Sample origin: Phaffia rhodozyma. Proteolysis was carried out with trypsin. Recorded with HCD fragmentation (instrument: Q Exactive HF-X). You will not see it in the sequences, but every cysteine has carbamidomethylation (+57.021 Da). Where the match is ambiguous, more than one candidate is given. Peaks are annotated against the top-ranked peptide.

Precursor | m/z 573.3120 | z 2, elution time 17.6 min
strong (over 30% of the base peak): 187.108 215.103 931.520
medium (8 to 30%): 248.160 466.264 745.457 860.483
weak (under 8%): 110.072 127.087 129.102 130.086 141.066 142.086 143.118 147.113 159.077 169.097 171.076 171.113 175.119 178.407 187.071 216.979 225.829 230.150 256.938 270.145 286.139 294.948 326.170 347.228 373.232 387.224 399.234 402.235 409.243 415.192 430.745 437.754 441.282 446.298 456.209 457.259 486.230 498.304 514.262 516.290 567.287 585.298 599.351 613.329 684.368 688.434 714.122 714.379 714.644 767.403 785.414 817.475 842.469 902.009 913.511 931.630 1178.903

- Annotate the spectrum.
  - 147.113: y(1) +K
- 248.160: y(2) +T
- 347.228: y(3) +V
- 446.298: y(4) +V
- 688.434: y(5) +K[GG]
- 745.457: y(6) +G
- 373.232: y(6) 2+
- 860.483: y(7) +D
- 430.745: y(7) 2+
- 931.520: y(8) +A
- 466.264: y(8) 2+
- 215.103: b(2) +DV
- 286.139: b(3) +A
- 129.102: y(1)-H2O
- 130.086: y(1)-NH3
- 230.150: y(2)-H2O
- 842.469: y(7)-H2O
- 913.511: y(8)-H2O
- 457.259: y(8)-H2O 2+
- 187.108: a(2)
- 143.118: int VA-CO
- 159.077: int AD-CO
- 171.113: int VA
- 187.071: int AD
- 399.234: int GK[GG]V
- 415.192: int DGK[GG]
- 441.282: int K[GG]VV
- 486.230: int ADGK[GG]
- 498.304: int GK[GG]VV
- 514.262: int DGK[GG]V

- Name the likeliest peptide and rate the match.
  1. DVADGK[GG]VVTK (firm, 99%)

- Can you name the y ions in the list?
  y1, y2, y3, y4, y5, y6, y7 and y8.